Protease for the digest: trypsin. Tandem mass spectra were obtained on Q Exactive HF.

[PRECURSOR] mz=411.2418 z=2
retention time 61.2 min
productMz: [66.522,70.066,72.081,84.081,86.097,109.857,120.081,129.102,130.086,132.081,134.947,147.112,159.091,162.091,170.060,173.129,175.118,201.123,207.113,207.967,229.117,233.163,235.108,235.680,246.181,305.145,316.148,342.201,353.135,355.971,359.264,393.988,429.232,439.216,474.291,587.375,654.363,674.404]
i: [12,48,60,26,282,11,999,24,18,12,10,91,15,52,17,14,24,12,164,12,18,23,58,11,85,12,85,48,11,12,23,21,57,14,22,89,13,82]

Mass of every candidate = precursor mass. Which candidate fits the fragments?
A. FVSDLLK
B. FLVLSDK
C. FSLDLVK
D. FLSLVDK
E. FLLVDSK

It is C, FSLDLVK. Tally of matched b and y ions: 2 for A, 2 for B, 7 for C, 3 for D and 2 for E.

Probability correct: 0.90
Other possibilities: SFIDVIK (confidence 0.10)
Peaks accounted for (top candidate): immonium V at 72.081; immonium K-NH3 at 84.081; immonium L/I at 86.097; immonium F at 120.081; y1-H2O at 129.102; y1-NH3 at 130.086; y1 at 147.112; int(SL-CO) at 173.129; int(SL) at 201.123; a2 at 207.113; int(LD) at 229.117; b2 at 235.108; y2 at 246.181; int(SLD) at 316.148; int(LDL) at 342.201; y3 at 359.264; int(SLDL) at 429.232; y4 at 474.291; y5 at 587.375; y6 at 674.404